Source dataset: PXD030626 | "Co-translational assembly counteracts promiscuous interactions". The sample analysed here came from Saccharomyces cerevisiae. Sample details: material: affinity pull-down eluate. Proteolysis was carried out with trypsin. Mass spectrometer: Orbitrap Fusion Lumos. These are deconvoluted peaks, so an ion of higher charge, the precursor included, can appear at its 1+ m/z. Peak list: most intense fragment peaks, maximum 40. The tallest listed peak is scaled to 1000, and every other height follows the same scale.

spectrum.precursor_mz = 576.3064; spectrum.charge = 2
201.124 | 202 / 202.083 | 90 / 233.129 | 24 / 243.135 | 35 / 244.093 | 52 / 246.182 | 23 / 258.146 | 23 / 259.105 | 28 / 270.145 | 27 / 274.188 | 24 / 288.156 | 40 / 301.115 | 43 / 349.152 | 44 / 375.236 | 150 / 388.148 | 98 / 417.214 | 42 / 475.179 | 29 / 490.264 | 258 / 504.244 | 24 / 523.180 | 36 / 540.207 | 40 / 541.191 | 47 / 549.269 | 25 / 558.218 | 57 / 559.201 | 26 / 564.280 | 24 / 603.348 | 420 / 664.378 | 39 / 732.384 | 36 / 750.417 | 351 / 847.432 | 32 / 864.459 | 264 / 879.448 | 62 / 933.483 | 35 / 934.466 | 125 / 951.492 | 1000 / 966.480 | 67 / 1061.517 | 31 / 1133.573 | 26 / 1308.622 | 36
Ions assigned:
y_2 +VR	274.188
y_3 +T	375.236
y_4 +D	490.264
y_5 +I	603.348
y_6 +F	750.417
y_7 +N	864.459
y_8 +S	951.492
b_2 +SL	201.124
b_3 +S	288.156
b_5 +NF	549.269
y_7-NH3	847.432
y_8-H2O	933.483
y_8-NH3	934.466
b_3-H2O	270.145
SN internal	202.083
SNF internal	349.152
Sequence: SLSNFIDTVR
Match confidence: 0.99
Cleavages seen: 7 of 9; Organism: Saccharomyces cerevisiae; Measured neutral mass: 1150.598 Da; Order not fixed by the main ion series: S1-L2, V9-R10